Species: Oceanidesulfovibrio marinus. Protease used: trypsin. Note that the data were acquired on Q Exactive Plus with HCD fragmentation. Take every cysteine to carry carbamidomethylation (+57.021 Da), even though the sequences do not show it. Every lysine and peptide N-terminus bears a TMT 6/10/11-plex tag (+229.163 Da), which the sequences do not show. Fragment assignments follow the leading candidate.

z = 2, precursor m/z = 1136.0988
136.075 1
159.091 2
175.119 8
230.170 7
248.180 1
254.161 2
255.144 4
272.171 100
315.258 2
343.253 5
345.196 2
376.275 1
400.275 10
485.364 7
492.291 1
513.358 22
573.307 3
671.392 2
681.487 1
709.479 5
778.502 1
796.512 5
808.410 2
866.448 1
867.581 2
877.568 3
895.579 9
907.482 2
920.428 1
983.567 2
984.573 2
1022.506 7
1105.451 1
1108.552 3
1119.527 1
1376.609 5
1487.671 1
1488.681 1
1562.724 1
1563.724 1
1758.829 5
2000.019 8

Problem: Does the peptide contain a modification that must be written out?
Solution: No modifications to list.

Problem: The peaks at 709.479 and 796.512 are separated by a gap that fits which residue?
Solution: Gap 87.033: serine (S), residue mass 87.032.

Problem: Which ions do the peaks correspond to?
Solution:
y1 +R 175.12
y2 +P 272.17
y7 920.43
y11 1376.61
y15 1758.83
b1 +L 343.25
b2 +G 400.28
b3 +L 513.36
b5 +PV 709.48
b6 +S 796.51
b7 +V 895.58
b16 2000.02
y2-H2O 254.16
y2-NH3 255.14
b6-H2O 778.50
b7-H2O 877.57
a1 315.26
a3 485.36
a5 681.49
a7 867.58
immonium W 159.09
whole tag 230.17

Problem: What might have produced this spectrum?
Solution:
* LGLPVSVPETEAFWEDPR - secure